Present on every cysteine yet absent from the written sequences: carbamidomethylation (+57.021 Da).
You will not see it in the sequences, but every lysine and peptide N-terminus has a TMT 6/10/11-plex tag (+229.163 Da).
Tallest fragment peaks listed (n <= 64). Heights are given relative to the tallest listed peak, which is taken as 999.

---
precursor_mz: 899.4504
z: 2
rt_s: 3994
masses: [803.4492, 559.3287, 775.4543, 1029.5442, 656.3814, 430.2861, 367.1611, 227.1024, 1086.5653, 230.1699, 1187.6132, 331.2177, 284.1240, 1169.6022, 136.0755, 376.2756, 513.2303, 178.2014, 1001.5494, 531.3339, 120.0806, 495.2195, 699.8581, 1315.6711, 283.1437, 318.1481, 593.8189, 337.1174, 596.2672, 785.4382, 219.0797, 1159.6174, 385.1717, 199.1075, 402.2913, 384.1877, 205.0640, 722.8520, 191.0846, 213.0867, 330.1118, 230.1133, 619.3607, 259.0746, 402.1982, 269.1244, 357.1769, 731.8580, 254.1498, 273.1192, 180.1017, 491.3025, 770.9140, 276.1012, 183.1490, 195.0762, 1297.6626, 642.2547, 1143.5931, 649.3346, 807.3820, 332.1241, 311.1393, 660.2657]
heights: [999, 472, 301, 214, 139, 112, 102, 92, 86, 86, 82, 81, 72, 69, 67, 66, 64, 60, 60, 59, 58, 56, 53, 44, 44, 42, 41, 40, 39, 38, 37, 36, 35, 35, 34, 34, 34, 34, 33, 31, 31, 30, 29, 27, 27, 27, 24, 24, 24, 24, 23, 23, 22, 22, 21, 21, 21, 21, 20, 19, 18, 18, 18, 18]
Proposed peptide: TVEPFPEGTQM[+15.9949]AVF
How sure: 0.99
PTMs: oxidation on M11
Theoretical neutral mass: 1796.8858 Da
Precursor mass error: +0.3 ppm
Share of listed intensity explained: 75%
Bond coverage: 9 of 13
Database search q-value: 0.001
Protein match: Mitochondrial peptide methionine sulfoxide reductase (Msra, Q9D6Y7)
Taxon: Mus musculus
Precursor neutral mass: 1796.886 Da
Termini: one end was not made by the enzyme
Order not shown by the fragments: P6-E7, M11-F14
Assigned peaks: 120.0806: Imm-F; 191.0846: internal M[+15.9949]A-CO; 199.1075: internal EP-CO; 219.0797: internal M[+15.9949]A; 227.1024: internal EP; 230.1133: internal TQ; 230.1699: whole tag; 276.1012: internal QM[+15.9949]; 284.1240: internal PEG; 318.1481: internal M[+15.9949]AV; 331.2177: b1+; 385.1717: internal PEGT; 402.2913: a2+; 430.2861: b2+; 513.2303: internal PEGTQ; 531.3339: a3+; 559.3287: b3+; 656.3814: b4+; 660.2657: internal PEGTQM[+15.9949]; 775.4543: a5+; 785.4382: b5-H2O+; 803.4492: b5+; 1001.5494: a7+; 1029.5442: b7+; 1086.5653: b8+; 1159.6174: a9+; 1169.6022: b9-H2O+; 1187.6132: b9+; 1297.6626: b10-H2O+; 1315.6711: b10+

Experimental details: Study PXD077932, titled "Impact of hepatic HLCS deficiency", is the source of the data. Sample from Mus musculus. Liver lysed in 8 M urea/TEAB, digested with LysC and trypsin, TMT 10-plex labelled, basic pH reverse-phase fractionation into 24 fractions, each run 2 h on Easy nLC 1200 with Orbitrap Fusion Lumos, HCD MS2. Experimental condition: run type: fraction series; material: liver; genotype: Hlcs floxed; time: 24 h fasted; tmt mix: eGFP-injected control and iCre-injected Hlcs liver knockout; fraction: 17. Proteins were cut into peptides with trypsin. Data were collected with HCD fragmentation on Orbitrap Fusion Lumos.